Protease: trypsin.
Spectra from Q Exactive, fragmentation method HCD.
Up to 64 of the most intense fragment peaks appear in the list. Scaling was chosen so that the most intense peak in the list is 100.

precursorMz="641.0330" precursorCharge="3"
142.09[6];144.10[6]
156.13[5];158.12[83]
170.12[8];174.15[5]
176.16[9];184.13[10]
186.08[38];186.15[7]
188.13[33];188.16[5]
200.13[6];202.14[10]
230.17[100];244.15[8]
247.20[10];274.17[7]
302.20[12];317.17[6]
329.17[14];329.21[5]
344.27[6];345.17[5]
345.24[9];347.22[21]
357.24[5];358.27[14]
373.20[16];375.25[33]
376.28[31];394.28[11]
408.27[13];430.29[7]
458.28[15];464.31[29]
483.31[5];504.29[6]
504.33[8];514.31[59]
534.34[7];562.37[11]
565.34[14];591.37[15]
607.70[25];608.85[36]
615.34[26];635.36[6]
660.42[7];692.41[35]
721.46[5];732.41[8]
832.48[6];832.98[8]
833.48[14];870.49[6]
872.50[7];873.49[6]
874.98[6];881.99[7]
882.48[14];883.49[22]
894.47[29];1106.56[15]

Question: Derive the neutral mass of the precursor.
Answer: 1920.077 Da, from (m/z − 1.00728) × 3.

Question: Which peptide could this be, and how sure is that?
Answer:
* (tmt)-K(succ)K(tmt)PDSDTSQK(tmt) (prob. 90%)

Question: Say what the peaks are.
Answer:
y1	376.28
y2	504.33
y3	591.37
y4	692.41
y6	894.47
y8	1106.56
y9²⁺	732.41
b1	458.28
b2²⁺	408.27
b4²⁺	514.31
b6²⁺	615.34
y1-H2O	358.27
y2-NH3²⁺	244.15
a1	430.29
p-NH3³⁺	635.36
intact tag	230.17

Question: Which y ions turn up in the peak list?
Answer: y1, y2, y3, y4, y6, y8 and y9.

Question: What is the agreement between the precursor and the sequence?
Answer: m/z (calc) = 641.0330; error = 0.0 ppm.

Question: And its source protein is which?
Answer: Junctin (junctin, Q9EQ68), residues 52 to 61; number of other genes with the same peptide: 1.